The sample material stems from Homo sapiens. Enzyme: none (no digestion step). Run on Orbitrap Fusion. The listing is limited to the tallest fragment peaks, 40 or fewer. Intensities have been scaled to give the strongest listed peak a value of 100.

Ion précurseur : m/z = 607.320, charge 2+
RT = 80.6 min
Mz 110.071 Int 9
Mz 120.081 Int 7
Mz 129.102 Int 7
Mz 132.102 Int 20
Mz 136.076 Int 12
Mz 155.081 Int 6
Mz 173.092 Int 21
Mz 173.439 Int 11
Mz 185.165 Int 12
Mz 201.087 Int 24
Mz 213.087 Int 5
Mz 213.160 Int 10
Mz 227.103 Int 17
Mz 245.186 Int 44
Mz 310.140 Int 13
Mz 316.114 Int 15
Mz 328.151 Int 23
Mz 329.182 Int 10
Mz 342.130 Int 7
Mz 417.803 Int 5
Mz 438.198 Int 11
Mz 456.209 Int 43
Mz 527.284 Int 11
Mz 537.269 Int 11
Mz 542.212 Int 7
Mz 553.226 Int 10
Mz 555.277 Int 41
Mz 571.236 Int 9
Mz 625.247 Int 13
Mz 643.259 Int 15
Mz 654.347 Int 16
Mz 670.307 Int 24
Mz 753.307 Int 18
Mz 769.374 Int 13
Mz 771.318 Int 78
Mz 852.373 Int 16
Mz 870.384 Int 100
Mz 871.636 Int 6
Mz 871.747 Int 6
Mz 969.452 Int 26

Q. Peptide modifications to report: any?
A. The answer is no.

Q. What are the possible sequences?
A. AEDPETQVVLI
Confidence in the match: 0.99

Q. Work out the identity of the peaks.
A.
y1	132.102
a2	173.092
VL-CO internal	185.165
b2	201.087
DP internal	213.087
VL internal	213.160
PE internal	227.103
y2	245.186
PET-H2O internal	310.140
b3	316.114
PET internal	328.151
TQV internal	329.182
EDP internal	342.130
PETQ internal	456.209
b5	542.212
PETQV internal	555.277
b6-H2O	625.247
b6	643.259
PETQVV internal	654.347
b7-H2O	753.307
b7	771.318
b8-H2O	852.373
b8	870.384
b9	969.452

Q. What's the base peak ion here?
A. For m/z 870.384, the assignment is b8: the first 8 residues (AEDPETQV), charge 1+.